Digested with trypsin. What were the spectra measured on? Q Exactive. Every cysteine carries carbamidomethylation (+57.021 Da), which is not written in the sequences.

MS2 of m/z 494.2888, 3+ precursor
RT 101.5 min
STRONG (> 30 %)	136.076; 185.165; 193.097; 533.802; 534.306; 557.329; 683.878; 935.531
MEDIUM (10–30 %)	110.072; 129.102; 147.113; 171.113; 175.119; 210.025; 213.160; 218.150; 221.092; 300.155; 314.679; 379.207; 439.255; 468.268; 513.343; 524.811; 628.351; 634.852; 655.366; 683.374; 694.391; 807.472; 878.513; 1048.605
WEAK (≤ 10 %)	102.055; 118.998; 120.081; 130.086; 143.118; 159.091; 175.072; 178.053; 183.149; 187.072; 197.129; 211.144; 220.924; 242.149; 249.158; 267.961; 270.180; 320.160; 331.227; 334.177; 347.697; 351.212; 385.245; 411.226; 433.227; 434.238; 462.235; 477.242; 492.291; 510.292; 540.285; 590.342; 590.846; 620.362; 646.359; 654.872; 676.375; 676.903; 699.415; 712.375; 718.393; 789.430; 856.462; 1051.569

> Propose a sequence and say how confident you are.
LVGYLGALHPELAK [confident]

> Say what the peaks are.
Imm-E	102.06
Imm-H	110.07
y1-18	129.10
y1-17	130.09
Imm-Y	136.08
y1	147.11
a2	185.17
internal GY-28	193.10
b2	213.16
y2	218.15
internal GY	221.09
internal LGA	242.15
b3	270.18
internal VGY	320.16
internal GYL	334.18
y6(2+)	347.70
internal GALH	379.21
internal PELA	411.23
y9(2+)	468.27
internal LHPE	477.24
y10(2+)	524.81
y5	557.33
y12(2+)	634.85
y6-18	676.38
y6	694.39
y7	807.47
y8	878.51
y9	935.53
y10	1048.61
Probable co-eluting peptide: LGELPLLDAPERR [z=3] - b2 171.11, y1 175.12, b3 300.16, b5 510.29, y5 628.35, y7 856.46